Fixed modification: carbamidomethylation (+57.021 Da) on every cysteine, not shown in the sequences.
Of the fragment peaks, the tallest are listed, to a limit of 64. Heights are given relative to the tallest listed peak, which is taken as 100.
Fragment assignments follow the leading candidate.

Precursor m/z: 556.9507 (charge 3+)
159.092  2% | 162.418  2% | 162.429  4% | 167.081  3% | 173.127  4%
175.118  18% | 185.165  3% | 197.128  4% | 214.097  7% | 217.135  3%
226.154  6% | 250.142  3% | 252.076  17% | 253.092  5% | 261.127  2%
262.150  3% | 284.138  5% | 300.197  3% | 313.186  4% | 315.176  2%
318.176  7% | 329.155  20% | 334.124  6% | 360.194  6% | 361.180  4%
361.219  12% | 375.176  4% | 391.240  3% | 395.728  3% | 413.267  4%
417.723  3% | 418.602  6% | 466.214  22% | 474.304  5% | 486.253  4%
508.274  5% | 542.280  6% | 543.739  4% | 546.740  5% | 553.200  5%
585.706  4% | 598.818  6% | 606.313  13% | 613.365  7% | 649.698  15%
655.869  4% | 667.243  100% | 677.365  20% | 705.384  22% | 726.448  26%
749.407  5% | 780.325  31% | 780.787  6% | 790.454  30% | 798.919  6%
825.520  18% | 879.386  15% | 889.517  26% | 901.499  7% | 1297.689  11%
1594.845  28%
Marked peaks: 318.176: y3 | 677.365: y6 | 790.454: y7 | 395.728: y7++ | 889.517: y8 | 253.092: b2 | 553.200: b5 | 667.243: b6 | 334.124: b6++ | 780.325: b7 | 879.386: b8 | 613.365: y6-CH4SO | 726.448: y7-CH4SO | 825.520: y8-CH4SO | 360.194: internal VIM[+15.9949]
Candidate sequences:
1) DHADNNIVIM[+15.9949]LVGNK, 0.99
PTMs: oxidation on M10; Molecular formula: C70H117N21O24S; Theoretical neutral mass: 1667.8301 Da; Mass error: +0.1 ppm; Cleavages seen: 7 of 14; Measured neutral mass: 1667.830 Da; Residues the ladder does not order: D1-H2, A3-N5, M10-V12, G13-K15

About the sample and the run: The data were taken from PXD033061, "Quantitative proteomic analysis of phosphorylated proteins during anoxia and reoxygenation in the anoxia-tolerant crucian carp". Biological source: Carassius carassius. Sample details: material: brain; extract: phosphopeptides (TiO2 enrichment). The protease used was trypsin. Mass spectrometer: Q Exactive.